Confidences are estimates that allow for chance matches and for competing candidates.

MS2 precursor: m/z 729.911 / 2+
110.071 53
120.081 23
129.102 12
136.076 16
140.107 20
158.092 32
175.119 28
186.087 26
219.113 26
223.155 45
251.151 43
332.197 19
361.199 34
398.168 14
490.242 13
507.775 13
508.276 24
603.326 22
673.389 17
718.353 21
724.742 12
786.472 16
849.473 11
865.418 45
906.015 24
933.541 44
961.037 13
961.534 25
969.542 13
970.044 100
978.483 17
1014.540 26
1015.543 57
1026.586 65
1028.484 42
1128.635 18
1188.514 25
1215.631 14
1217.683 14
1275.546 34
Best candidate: unidentified
Precursor neutral mass: 1457.807 Da

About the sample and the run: Species in the dataset: Escherichia coli and Homo sapiens. Sample details: strain: A549; material: cells; treatment: no fixation; dose: 1 mM labeling reagent; time: 30 min labeling; medium: Ham's F-12K with 10% FBS. Digestion: trypsin. The measurements used Orbitrap Eclipse as the mass spectrometer and HCD for fragmentation.